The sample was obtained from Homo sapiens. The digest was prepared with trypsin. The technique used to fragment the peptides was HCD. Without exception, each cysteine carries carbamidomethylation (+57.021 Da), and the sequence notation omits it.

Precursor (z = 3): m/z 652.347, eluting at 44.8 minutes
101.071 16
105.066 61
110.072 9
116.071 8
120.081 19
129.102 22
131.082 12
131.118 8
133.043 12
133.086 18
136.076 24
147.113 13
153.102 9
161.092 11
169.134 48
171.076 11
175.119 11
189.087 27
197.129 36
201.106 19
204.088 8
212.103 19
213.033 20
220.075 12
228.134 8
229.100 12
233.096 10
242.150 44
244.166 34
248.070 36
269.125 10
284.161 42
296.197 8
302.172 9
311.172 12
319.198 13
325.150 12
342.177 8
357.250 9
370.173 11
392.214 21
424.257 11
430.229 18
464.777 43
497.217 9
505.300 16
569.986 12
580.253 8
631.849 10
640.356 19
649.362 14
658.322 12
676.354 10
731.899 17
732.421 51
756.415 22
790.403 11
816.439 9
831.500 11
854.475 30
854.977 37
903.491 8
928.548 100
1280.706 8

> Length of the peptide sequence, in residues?
Residues: 19.

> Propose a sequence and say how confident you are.
STLQPMPNGTPVNLLGTSK
Posterior probability: 0.99
Could also be: none

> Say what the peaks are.
imm. Q 101.071, y1-H2O 129.102, y1 147.113, a2 161.092, b2-H2O 171.076, b2 189.087, internal-PNG 269.125, b3-H2O 284.161, b3 302.172, internal-PVN 311.172, internal-PNGT 370.173, y4 392.214, internal-PVNL 424.257, b4 430.229, y9++ 464.777, internal-PMPNG 497.217, y5 505.300, y13-H2O++ 640.356, y13++ 649.362, b6 658.322, y7 732.421, y8 831.500, y9 928.548

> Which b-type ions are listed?
b2, b3, b4 and b6.

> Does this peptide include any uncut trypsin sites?
No missed cleavages.

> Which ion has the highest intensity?
Identity of m/z 928.548: y9 - the last 9 residues (PVNLLGTSK), charge 1+.

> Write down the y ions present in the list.
y1, y4, y5, y7, y8, y9 and y13.